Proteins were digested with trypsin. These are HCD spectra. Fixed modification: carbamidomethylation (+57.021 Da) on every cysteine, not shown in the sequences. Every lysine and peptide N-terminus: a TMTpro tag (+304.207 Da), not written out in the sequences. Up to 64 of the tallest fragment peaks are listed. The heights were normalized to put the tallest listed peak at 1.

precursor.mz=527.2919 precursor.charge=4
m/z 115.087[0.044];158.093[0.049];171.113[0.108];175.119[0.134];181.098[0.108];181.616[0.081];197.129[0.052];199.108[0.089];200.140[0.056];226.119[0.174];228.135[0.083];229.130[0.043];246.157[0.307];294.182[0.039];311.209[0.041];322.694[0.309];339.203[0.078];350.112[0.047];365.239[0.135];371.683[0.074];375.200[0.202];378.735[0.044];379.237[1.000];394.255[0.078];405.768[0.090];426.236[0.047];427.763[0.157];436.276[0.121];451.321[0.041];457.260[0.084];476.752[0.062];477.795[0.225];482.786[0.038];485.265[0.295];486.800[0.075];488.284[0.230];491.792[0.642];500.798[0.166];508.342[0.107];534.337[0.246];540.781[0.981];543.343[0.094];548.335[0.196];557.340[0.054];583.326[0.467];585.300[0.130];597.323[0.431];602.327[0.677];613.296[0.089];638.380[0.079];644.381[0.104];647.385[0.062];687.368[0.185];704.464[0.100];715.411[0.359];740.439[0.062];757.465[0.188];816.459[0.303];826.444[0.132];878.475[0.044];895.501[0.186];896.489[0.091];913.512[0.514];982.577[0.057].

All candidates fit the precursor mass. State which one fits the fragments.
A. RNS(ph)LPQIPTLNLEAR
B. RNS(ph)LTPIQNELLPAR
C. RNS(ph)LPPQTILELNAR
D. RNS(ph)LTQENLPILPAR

Candidate A.

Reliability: confident, 99%
Fragment assignments:
mz,ion
158.093,y1-NH3+
171.113,internal PT-CO
175.119,y1+
181.098,internal PT-H2O
199.108,internal PT
200.140,internal LN-CO
226.119,internal PQ
228.135,internal LN
229.130,y2-NH3+
246.157,y2+
322.694,b3-H3PO4++
339.203,internal LPQ
371.683,b3++
375.200,y3+
379.237,b4-H3PO4++
426.236,internal PTLN
427.763,b5-H3PO4++
457.260,y8++
476.752,b5++
488.284,y4+
491.792,b6-H3PO4++
540.781,b6++
548.335,b7-H3PO4++
585.300,y5-NH3+
597.323,b7++
602.327,y5+
644.381,b3-H3PO4+
647.385,b9-H3PO4++
687.368,b9-H2O++
715.411,y6+
757.465,b4-H3PO4+
816.459,y7+
895.501,y8-H2O+
896.489,y8-NH3+
913.512,y8+
982.577,b6-H3PO4+